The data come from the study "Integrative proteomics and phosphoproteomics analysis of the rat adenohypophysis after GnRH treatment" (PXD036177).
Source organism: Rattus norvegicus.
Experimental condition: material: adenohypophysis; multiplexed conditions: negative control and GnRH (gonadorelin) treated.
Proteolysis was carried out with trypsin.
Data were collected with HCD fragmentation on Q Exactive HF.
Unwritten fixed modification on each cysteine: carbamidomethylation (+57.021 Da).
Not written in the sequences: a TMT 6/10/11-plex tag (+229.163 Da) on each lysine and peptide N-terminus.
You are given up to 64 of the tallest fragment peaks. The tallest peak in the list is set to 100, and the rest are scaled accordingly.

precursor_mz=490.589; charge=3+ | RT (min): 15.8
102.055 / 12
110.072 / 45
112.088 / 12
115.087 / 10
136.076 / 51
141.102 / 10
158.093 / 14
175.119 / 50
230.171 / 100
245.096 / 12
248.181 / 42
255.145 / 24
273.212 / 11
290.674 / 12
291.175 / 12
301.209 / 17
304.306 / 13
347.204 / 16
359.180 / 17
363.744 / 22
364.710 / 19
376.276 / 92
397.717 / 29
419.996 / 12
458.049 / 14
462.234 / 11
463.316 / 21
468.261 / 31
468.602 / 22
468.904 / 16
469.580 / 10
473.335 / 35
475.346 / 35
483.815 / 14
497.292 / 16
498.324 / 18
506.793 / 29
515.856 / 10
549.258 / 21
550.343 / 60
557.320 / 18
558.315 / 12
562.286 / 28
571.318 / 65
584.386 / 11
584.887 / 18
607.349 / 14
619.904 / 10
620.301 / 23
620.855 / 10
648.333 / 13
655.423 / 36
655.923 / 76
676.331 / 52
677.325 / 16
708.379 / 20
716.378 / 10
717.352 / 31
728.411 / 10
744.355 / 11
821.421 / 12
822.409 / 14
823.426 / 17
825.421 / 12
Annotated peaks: y1 +K = 376.276, y2 +S = 463.316, y3 +S = 550.343, y5^2 +PM[+15.9949] = 397.717, b3 +SMN = 562.286, b4 +N = 676.331, a4 = 648.333, tag ion = 230.171
Interpretation: SMNNPM[+15.9949]SSK, highly likely
Theoretical neutral mass: 1468.7420 Da; Share of listed intensity explained: 25%; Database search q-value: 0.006; Protein: von Willebrand factor A domain-containing protein 5A (Vwa5al1, D4A1U8); Location: 408-416; Species: Rattus norvegicus; Neutral mass: 1468.745 Da; Order not fixed by the main ion series: S1-N3, P5-M6